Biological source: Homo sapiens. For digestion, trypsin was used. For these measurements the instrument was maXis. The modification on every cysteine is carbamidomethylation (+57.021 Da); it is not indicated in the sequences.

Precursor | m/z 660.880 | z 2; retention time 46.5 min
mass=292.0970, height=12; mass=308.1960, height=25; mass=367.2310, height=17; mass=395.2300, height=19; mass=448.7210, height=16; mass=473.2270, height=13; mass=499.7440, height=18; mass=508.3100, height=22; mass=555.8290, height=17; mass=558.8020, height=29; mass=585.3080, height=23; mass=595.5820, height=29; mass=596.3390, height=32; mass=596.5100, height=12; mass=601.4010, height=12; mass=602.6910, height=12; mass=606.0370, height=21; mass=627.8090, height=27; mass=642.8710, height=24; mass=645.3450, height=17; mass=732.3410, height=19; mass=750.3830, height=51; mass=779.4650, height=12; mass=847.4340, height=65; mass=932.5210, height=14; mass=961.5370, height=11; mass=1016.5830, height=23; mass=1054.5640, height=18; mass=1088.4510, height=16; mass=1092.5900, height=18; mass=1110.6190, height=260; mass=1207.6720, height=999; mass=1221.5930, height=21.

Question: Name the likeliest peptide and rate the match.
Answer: IPPSFASIFLTK, 99%

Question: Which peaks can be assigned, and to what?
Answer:
508.3100,y4
779.4650,y7
1110.6190,y10
1207.6720,y11
308.1960,b3
395.2300,b4
367.2310,a4

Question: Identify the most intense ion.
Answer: The ion observed at m/z 1207.6720 is y11. It represents the last 11 residues (PPSFASIFLTK), charge 1+.